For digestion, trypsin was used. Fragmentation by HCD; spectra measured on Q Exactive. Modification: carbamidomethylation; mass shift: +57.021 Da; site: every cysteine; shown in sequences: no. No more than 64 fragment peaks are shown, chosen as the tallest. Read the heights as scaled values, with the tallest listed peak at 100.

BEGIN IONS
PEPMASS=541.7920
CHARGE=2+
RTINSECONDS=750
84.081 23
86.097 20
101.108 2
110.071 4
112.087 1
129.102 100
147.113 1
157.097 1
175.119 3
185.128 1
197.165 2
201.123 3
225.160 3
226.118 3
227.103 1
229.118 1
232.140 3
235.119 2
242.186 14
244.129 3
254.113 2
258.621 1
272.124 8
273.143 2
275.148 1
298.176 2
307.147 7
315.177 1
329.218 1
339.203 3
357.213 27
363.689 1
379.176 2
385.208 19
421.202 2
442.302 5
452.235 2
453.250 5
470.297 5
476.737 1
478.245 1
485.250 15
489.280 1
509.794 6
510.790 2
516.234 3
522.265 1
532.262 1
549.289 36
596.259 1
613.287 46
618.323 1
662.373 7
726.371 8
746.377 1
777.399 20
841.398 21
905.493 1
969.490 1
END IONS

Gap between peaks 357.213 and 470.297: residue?
Measured gap 113.084 versus residue mass 113.084: a match to leucine or isoleucine (L/I).

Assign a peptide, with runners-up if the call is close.
  IKDIPHM[Oxidation]GR | near certain, 99%

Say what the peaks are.
| m/z | ion |
|---|---|
| 84.081 | Imm-K-NH3 |
| 86.097 | Imm-L/I |
| 101.108 | Imm-K |
| 110.071 | Imm-H |
| 112.087 | Imm-R-NH3 |
| 175.119 | y1 |
| 201.123 | internal DI-CO |
| 225.160 | b2-NH3 |
| 229.118 | internal DI |
| 232.140 | y2 |
| 235.119 | internal PH |
| 242.186 | b2 |
| 244.129 | internal KD |
| 258.621 | y4++ |
| 275.148 | y5-CH4SO++ |
| 307.147 | y5++ |
| 315.177 | y3-CH4SO |
| 329.218 | a3 |
| 339.203 | b3-H2O |
| 357.213 | b3 |
| 363.689 | y6++ |
| 379.176 | y3 |
| 421.202 | y7++ |
| 442.302 | a4 |
| 452.235 | y4-CH4SO |
| 453.250 | y8-CH4SO++ |
| 470.297 | b4 |
| 476.737 | y8-NH3++ |
| 485.250 | y8++ |
| 509.794 | precursor-CH4SO++ |
| 516.234 | y4 |
| 549.289 | y5-CH4SO |
| 596.259 | y5-NH3 |
| 613.287 | y5 |
| 662.373 | y6-CH4SO |
| 726.371 | y6 |
| 777.399 | y7-CH4SO |
| 841.398 | y7 |
| 905.493 | y8-CH4SO |
| 969.490 | y8 |

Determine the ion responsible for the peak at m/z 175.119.
Peak at m/z 175.119, assigned y1: the last residue (R), charge 1+.

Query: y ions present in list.
y1, y2, y3, y4, y5, y6, y7 and y8.